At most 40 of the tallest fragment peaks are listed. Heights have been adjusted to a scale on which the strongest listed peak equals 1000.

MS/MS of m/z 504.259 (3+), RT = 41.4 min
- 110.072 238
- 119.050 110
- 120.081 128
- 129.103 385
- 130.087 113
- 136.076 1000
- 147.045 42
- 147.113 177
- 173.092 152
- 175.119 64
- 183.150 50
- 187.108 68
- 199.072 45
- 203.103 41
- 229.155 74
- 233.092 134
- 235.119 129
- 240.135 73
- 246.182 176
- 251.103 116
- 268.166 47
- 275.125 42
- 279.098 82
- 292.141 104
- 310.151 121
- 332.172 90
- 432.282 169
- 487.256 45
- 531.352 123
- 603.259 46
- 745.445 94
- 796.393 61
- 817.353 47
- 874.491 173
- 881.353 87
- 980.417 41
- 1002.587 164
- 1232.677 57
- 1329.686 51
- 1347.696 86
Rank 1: YDTEKEDVVSVVK
Match probability: 0.99
Mods: none | Bond coverage: 10 of 12 | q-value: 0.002 | Protein's organism: Homo sapiens
Ion assignments:
147.113: y1 +K
246.182: y2 +V
432.282: y4 +SV
531.352: y5 +V
745.445: y7 +DV
874.491: y8 +E
1002.587: y9 +K
1232.677: y11 +TE
1347.696: y12 +D
279.098: b2 +YD
881.353: b7
980.417: b8 +V
129.103: y1-H2O
130.087: y1-NH3
229.155: y2-NH3
1329.686: y12-H2O
251.103: a2
187.108: internal VS
136.076: immonium Y

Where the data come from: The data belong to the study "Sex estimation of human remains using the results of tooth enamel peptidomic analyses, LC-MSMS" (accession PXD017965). organism=Homo sapiens. Enamel etched with 1.5 M HCl (three 4-min or one 10-min incubation), dried, desalted on SDB-XC StageTips; nanoLC on 50 cm C18 column, Q Exactive Plus, data-dependent HCD MS/MS. Experimental condition: material: tooth enamel (archaeological remains). Was there a digestion step? No, the peptides were measured without protease treatment.